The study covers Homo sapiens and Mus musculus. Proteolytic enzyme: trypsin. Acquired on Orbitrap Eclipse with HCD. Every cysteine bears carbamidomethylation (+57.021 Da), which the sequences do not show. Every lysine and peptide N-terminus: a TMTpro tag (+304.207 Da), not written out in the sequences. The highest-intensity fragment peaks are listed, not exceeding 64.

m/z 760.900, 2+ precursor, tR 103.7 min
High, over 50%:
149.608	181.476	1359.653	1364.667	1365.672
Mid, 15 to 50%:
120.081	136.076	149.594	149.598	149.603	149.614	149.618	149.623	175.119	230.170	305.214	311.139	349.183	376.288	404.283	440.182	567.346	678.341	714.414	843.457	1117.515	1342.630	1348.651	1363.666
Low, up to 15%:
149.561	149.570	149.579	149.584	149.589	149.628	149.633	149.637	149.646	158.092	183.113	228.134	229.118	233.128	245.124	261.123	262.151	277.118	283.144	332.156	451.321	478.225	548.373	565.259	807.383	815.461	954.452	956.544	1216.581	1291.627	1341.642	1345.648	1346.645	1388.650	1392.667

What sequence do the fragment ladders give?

The precursor, m/z 760.900 with charge state 2+, has neutral mass 1519.785 Da.

The y series is read from the C-terminus and starts from water plus a proton (19.018):
y1 175.119: +156.101 = R
y2 262.151: +87.032 = S
y3 349.183: +87.032 = S
y4 478.225: +129.042 = E
y5 565.259: +87.034 = S
y6 678.341: +113.082 = L/I
y7 807.383: +129.042 = E
y8 954.452: +147.069 = F
y9 1117.515: +163.063 = Y
Going from the last y ion to the whole peptide (MH+): 403.28 = V with the terminal +304.21

For the b series, read from the N-terminus and start from a proton (1.007):
b1 404.283: +403.276 = V with the terminal +304.21
b2 567.346: +163.063 = Y
b3 714.414: +147.068 = F
b4 843.457: +129.043 = E
b5 956.544: +113.087 = L/I

Matched to VYFEISESSR, 1519.784 Da calc. These steps cannot tell L from I.

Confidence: 0.99
Fragment assignments: 175.119 y1; 1117.515 y9; 349.183 y3; 843.457 b4; 404.283 b1; 678.341 y6; 440.182 internal YFE; 376.288 a1; 120.081 immonium F; 714.414 b3; 567.346 b2; 305.214 tag ion; 136.076 immonium Y; 158.092 y1-NH3; 954.452 y8; 332.156 y3-NH3; 262.151 y2; 245.124 y2-NH3; 815.461 a4; 565.259 y5; 807.383 y7; 956.544 b5; 478.225 y4